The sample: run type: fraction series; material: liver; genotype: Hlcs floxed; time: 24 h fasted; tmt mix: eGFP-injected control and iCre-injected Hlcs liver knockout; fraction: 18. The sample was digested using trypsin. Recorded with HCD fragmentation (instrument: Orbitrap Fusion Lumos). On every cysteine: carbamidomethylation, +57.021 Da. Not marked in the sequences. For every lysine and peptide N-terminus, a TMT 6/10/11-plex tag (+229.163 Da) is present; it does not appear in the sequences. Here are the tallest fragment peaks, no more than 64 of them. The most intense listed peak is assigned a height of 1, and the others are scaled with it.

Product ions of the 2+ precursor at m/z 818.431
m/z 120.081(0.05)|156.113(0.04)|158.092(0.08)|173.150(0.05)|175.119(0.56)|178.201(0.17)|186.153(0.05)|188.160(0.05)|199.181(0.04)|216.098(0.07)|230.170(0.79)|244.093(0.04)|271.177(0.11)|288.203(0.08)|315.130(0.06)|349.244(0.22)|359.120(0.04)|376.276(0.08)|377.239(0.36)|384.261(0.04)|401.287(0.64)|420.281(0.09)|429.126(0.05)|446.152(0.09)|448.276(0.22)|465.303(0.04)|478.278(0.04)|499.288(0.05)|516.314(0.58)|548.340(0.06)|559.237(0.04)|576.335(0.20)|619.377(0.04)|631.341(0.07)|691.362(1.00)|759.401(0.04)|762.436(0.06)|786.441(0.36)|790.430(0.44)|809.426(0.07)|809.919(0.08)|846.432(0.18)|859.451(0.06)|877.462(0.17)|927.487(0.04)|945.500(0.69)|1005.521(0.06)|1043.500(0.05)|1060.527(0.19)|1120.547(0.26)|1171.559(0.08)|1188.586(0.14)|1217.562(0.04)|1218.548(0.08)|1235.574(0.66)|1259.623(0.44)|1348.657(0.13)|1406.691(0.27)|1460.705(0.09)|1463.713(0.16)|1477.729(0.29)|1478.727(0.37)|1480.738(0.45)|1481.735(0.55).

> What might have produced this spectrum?
FAQDVSQDDLIR (confidence 0.99)

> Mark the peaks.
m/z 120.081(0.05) [Imm-F]|156.113(0.04) [unknown]|158.092(0.08) [y1-NH3]|173.150(0.05) [unknown]|175.119(0.56) [y1]|178.201(0.17) [unknown]|186.153(0.05) [unknown]|188.160(0.05) [unknown]|199.181(0.04) [unknown]|216.098(0.07) [internal SQ]|230.170(0.79) [cleaved tag]|244.093(0.04) [internal QD]|271.177(0.11) [y2-NH3]|288.203(0.08) [y2]|315.130(0.06) [internal AQD]|349.244(0.22) [a1]|359.120(0.04) [internal QDD]|376.276(0.08) [unknown]|377.239(0.36) [b1]|384.261(0.04) [y3-NH3]|401.287(0.64) [y3]|420.281(0.09) [a2]|429.126(0.05) [unknown]|446.152(0.09) [internal SQDD]|448.276(0.22) [b2]|465.303(0.04) [unknown]|478.278(0.04) [unknown]|499.288(0.05) [y4-NH3]|516.314(0.58) [y4]|548.340(0.06) [a3]|559.237(0.04) [unknown]|576.335(0.20) [b3]|619.377(0.04) [unknown]|631.341(0.07) [y5]|691.362(1.00) [b4]|759.401(0.04) [y6]|762.436(0.06) [a5]|786.441(0.36) [unknown]|790.430(0.44) [b5]|809.426(0.07) [parent-H2O++]|809.919(0.08) [parent-NH3++]|846.432(0.18) [y7]|859.451(0.06) [b6-H2O]|877.462(0.17) [b6]|927.487(0.04) [y8-H2O]|945.500(0.69) [y8]|1005.521(0.06) [b7]|1043.500(0.05) [y9-NH3]|1060.527(0.19) [y9]|1120.547(0.26) [b8]|1171.559(0.08) [y10-NH3]|1188.586(0.14) [y10]|1217.562(0.04) [b9-H2O]|1218.548(0.08) [b9-NH3]|1235.574(0.66) [b9]|1259.623(0.44) [y11]|1348.657(0.13) [b10]|1406.691(0.27) [unknown]|1460.705(0.09) [unknown]|1463.713(0.16) [unknown]|1477.729(0.29) [unknown]|1478.727(0.37) [unknown]|1480.738(0.45) [unknown]|1481.735(0.55) [unknown].

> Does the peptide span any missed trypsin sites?
No missed cleavages.